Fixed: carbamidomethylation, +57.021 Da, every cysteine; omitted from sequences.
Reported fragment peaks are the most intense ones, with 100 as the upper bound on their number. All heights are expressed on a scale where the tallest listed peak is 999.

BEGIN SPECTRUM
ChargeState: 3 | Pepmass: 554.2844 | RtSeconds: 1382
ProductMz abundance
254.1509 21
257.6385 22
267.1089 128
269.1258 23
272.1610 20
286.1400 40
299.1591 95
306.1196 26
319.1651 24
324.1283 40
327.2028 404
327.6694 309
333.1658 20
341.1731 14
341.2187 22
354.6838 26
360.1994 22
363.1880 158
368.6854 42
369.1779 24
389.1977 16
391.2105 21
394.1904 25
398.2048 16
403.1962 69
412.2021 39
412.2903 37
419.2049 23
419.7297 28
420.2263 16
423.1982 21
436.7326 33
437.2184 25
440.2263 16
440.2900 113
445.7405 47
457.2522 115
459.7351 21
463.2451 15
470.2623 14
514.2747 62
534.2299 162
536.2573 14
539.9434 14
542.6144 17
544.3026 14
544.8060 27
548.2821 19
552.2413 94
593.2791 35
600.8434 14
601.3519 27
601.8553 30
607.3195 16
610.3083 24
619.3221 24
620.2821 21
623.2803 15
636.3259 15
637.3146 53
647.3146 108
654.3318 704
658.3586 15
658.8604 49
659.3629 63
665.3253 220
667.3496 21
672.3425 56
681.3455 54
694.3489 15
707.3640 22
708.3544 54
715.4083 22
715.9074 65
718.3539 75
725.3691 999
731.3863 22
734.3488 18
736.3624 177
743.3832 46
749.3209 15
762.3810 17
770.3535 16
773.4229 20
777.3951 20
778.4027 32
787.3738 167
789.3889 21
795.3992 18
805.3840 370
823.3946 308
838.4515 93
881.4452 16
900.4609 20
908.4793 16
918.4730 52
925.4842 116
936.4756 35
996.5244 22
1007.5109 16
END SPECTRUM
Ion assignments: {"360.20": "y3 +QGR", "457.25": "y4 +P", "514.27": "y5 +G", "257.64": "y5 2+", "299.16": "y6 2+ +T(-h2o)", "654.33": "y7 +G", "327.67": "y7 2+", "725.37": "y8 +A", "363.19": "y8 2+", "838.45": "y9 +I", "419.73": "y9 2+", "925.48": "y10 +S", "463.25": "y10 2+", "996.52": "y11 +A", "267.11": "b2 +EH", "324.13": "b3 +G", "437.22": "b4 +L", "552.24": "b5 +D", "665.33": "b6 +L", "333.17": "b6 2+", "736.36": "b7 +A", "368.69": "b7 2+", "823.39": "b8 +S", "412.20": "b8 2+", "936.48": "b9 +I", "1007.51": "b10 +A", "440.23": "y4-NH3", "636.33": "y7-H2O", "707.36": "y8-H2O", "306.12": "b3-H2O", "419.20": "b4-H2O", "534.23": "b5-H2O", "647.31": "b6-H2O", "718.35": "b7-H2O", "805.38": "b8-H2O", "403.20": "b8-H2O 2+", "918.47": "b9-H2O", "459.74": "b9-H2O 2+", "795.40": "a8", "908.48": "a9", "548.28": "p-H2O 3+", "254.15": "int. LAS-H2O", "269.13": "int. AGT(-h2o)G", "272.16": "int. LAS", "286.14": "int. GLD", "423.20": "int. HGLD"}
Putative peptide: EHGLDLASIAGT(-h2o)GPQGR 90%
Modifications: dehydration on T12; Formula: C70H113N23O24; Calculated monoisotopic mass: 1659.8329 Da; Matched intensity: 71%; Protein match: Dihydrolipoamide acetyltransferase component of pyruvate dehydrogenase complex (MXAN_4217, Q1D4N1); Protein positions: 128-144

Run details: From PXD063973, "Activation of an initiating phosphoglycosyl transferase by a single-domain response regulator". Sampled organism(s): Myxococcus xanthus DK 1622. Experimental condition: strain: DK1622 background; material: cells. Digestion enzyme: trypsin. Acquired on Orbitrap Exploris 480 with HCD.